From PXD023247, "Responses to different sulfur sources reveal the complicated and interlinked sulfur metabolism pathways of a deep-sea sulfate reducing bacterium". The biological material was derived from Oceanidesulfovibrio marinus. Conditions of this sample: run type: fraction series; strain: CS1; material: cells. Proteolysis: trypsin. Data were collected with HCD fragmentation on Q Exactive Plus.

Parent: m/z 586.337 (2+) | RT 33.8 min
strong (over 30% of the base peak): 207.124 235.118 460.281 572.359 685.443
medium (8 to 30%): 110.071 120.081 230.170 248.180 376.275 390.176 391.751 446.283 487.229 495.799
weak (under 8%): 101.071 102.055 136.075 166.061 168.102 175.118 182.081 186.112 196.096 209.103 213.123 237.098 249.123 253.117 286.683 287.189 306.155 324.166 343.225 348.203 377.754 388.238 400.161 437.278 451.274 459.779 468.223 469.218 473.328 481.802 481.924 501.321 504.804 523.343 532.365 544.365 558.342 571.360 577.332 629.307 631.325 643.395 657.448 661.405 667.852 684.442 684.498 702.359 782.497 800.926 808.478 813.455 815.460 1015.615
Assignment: [TMT6plex]-GTLALPHAY, probable, 90%; or [TMT6plex]-GTIALPHAY, outside chance, 5%
The I/L forms fit the peaks equally well.
Monoisotopic mass: 1170.6600 Da
Intensity explained: 73%
Bond coverage: 8 of 8
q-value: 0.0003
Measured neutral mass: 1170.659 Da
Specificity: one end was not made by the enzyme
Assignments (top candidate): {"110.071": "H immonium", "136.075": "Y immonium", "182.081": "y1", "207.124": "internal-PH-CO", "209.103": "internal-HA", "230.170": "tag ion", "235.118": "internal-PH", "253.117": "y2", "287.189": "b1", "306.155": "internal-PHA", "348.203": "internal-LPH", "388.238": "b2", "390.176": "y3", "451.274": "b7-H2O^2+", "460.281": "b7^2+", "469.218": "y4-H2O", "473.328": "a3", "487.229": "y4", "495.799": "b8^2+", "501.321": "b3", "544.365": "a4", "572.359": "b4", "577.332": "precursor-H2O^2+", "657.448": "a5", "685.443": "b5", "782.497": "b6"}